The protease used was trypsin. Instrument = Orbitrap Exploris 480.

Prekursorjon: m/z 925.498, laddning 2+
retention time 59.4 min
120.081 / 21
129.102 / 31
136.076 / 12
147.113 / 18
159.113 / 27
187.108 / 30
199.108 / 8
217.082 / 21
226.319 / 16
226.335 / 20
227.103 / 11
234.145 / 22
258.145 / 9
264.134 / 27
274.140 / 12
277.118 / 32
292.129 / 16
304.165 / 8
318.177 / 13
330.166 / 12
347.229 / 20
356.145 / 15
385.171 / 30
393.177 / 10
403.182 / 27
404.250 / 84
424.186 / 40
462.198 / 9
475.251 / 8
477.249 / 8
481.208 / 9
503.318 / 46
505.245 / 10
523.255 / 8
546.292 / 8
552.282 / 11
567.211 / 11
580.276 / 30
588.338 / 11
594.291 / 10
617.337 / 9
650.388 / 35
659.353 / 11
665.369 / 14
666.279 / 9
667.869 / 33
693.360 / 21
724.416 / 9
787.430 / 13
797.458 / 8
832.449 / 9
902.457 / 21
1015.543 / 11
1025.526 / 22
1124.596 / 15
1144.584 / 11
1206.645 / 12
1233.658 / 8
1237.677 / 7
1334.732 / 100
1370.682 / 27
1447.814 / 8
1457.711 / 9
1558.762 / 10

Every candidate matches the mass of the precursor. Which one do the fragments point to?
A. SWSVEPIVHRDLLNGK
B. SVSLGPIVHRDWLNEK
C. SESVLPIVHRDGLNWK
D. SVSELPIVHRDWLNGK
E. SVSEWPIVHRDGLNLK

SVSELPIVHRDWLNGK, labeled D. Per candidate, the matched b and y ions number 2 for A, 4 for B, 12 for C, 15 for D and 7 for E.

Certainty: 99%
Identified fragments: 147.113 = y1, 318.177 = y3, 617.337 = y5, 1025.526 = y8, 1124.596 = y9, 1237.677 = y10, 1334.732 = y11, 667.869 = y11++, 1447.814 = y12, 724.416 = y12++, 832.449 = y14++, 187.108 = b2, 274.140 = b3, 403.182 = b4, 1233.658 = b11, 129.102 = y1-H2O, 659.353 = y11-NH3++, 385.171 = b4-H2O, 159.113 = a2, 330.166 = int. SEL
Another precursor seems to contribute: QYTSPEEIDAQLQAEK, 2+, precursor 925.44. Ions: 292.129 = b2, 393.177 = b3, 475.251 = y4, 588.338 = y5, 787.430 = y7, 902.457 = y8, 1015.543 = y9, 1144.584 = y10, 1370.682 = y12, 1457.711 = y13, 1558.762 = y14